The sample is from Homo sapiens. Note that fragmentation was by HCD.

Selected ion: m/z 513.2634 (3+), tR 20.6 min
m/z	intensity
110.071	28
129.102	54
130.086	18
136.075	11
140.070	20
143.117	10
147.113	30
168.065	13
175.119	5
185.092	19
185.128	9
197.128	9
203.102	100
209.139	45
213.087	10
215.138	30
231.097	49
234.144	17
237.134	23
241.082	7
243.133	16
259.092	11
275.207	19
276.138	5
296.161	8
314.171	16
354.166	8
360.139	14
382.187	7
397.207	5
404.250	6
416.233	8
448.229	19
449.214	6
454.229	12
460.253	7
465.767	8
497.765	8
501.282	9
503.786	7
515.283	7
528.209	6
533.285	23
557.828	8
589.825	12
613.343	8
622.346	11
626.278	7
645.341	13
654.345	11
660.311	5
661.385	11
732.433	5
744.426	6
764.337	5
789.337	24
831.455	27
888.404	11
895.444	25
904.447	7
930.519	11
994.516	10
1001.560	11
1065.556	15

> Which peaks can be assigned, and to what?
| m/z | ion |
|---|---|
| 147.113 | y1 |
| 275.207 | y2 |
| 404.250 | y3 |
| 533.285 | y4 |
| 661.385 | y5 |
| 895.444 | y7 |
| 448.229 | y7^2 |
| 994.516 | y8 |
| 497.765 | y8^2 |
| 1065.556 | y9 |
| 589.825 | y10^2 |
| 654.345 | y11^2 |
| 231.097 | b2 |
| 360.139 | b3 |
| 129.102 | y1-H2O |
| 130.086 | y1-NH3 |
| 515.283 | y4-H2O |
| 744.426 | y6-CH4SO |
| 831.455 | y7-CH4SO |
| 416.233 | y7-CH4SO^2 |
| 930.519 | y8-CH4SO |
| 465.767 | y8-CH4SO^2 |
| 1001.560 | y9-CH4SO |
| 557.828 | y10-CH4SO^2 |
| 622.346 | y11-CH4SO^2 |
| 645.341 | y11-H2O^2 |
| 213.087 | b2-H2O |
| 203.102 | a2 |
| 185.128 | LA internal |
| 215.138 | EL-CO internal |
| 241.082 | EE-H2O internal |
| 243.133 | EL internal |
| 259.092 | EE internal |
| 276.138 | M[Oxidation]K internal |
| 296.161 | ELA-H2O internal |
| 314.171 | ELA internal |

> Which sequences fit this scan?
TEELAVSM[Oxidation]KEEKK
Posterior probability: 99%

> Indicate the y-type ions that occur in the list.
y1, y2, y3, y4, y5, y7, y8, y9, y10 and y11.